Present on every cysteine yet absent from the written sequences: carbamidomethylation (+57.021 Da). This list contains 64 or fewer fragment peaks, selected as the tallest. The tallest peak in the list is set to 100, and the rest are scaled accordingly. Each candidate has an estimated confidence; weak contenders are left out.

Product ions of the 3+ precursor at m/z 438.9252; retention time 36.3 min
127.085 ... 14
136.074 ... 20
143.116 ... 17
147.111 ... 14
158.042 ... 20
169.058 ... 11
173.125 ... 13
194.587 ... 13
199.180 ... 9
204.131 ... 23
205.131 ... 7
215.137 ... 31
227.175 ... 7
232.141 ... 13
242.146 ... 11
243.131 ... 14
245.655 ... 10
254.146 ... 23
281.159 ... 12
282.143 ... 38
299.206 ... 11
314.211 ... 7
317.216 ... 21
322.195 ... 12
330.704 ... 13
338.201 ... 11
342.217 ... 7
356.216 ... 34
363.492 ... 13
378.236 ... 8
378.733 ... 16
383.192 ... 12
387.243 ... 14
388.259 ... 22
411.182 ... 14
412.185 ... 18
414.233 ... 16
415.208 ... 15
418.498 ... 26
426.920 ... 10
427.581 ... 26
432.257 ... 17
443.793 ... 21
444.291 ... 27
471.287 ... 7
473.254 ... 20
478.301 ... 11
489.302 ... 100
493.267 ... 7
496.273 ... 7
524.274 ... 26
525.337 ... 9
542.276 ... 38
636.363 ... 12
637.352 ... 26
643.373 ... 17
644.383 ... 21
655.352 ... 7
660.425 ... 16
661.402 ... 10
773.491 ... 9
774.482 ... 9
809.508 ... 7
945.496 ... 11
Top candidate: EGLELLK[Carbamyl]TAIGK
P(correct): 90%
Elemental formula: C58H103N15O19 | Explained intensity: 53% | Bonds covered: 8 of 11 | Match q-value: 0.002
What each peak is: 147.111 is y1 | 169.058 is b2-H2O | 199.180 is int. LL-CO | 204.131 is y2 | 215.137 is int. LE-CO | 227.175 is int. LL | 242.146 is int. AIG | 243.131 is int. LE | 282.143 is b3-H2O | 299.206 is y3-H2O | 317.216 is y3 | 322.195 is y6-NH3++ | 330.704 is y6++ | 356.216 is int. LEL | 378.236 is y7-H2O++ | 378.733 is y7-NH3++ | 387.243 is y7++ | 388.259 is y4 | 411.182 is b4-H2O | 443.793 is y8++ | 471.287 is y5-H2O | 489.302 is y5 | 524.274 is b5-H2O | 542.276 is b5 | 637.352 is b6-H2O | 643.373 is y6-NH3 | 655.352 is b6 | 773.491 is y7

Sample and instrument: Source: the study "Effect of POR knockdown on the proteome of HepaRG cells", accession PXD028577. The specimen is from Homo sapiens. Experimental condition: strain: HepaRG; material: differentiated HepaRG cells. Enzyme used for proteolysis: trypsin. MS instrument: 6550 iFunnel Q-TOF LC/MS.